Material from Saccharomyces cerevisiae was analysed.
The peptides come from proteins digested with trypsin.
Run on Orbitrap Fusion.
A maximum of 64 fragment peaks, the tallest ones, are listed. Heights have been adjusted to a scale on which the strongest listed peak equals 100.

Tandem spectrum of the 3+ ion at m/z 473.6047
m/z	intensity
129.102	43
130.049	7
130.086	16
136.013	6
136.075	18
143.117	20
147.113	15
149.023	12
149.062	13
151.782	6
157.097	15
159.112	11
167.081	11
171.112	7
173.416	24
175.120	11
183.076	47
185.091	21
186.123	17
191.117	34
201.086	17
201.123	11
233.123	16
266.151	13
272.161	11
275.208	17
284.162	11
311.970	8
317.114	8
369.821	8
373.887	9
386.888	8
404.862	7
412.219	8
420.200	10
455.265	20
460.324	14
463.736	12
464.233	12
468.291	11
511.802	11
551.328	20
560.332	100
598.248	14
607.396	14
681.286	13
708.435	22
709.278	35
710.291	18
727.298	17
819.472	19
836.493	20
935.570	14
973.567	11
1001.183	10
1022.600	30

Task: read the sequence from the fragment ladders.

The precursor, m/z 473.6047 with charge state 3+, has neutral mass 1417.792 Da.

In the y series, reading runs from the C-terminus and begins at water plus a proton (19.018):
y1 147.113: +128.095 = K
y2 275.208: +128.095 = K
y4 460.324: +185.116 = a gap that fits G + K (order open)
y5 607.396: +147.072 = F
y6 708.435: +101.039 = T
y7 836.493: +128.058 = Q
y8 935.570: +99.077 = V
y9 1022.600: +87.030 = S
From the final y ion to the whole peptide (MH+): 396.20 = an unread stretch

b ladder as read from the N-terminus, with a proton (1.007) as the base:
b1 130.049: +129.042 = tentatively E
b2 201.086: +71.037 = A

Joining the ladders at b 201.086 and y 1022.600: 196.12 = a gap that fits P + V (order open)

Result: [129.042]A[196.12]SVQTF[185.116]KK, incomplete where a mass is shown.

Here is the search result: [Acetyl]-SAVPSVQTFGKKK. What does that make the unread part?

129.042 = [Acetyl]-S (calculated 129.043)
196.12 = VP (calculated 196.121)
185.116 = GK (calculated 185.116)
The whole peptide comes to 1417.793 Da, against 1417.792 measured.

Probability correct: 99%
Fragment assignments:
129.102 y_1-H2O
130.049 b_1
130.086 y_1-NH3
143.117 int AV-CO
147.113 y_1
157.097 int PS-CO
167.081 int PS-H2O
171.112 int AV
183.076 b_2-H2O
185.091 int PS
186.123 int GK
201.086 b_2
266.151 int VPS-H2O
272.161 a_3
275.208 y_2
284.162 int VPS
373.887 y_10+++
412.219 int PSVQ
460.324 y_4
468.291 y_8++
511.802 y_9++
551.328 y_10-H2O++
560.332 y_10++
607.396 y_5
708.435 y_6
819.472 y_7-NH3
836.493 y_7
935.570 y_8
1022.600 y_9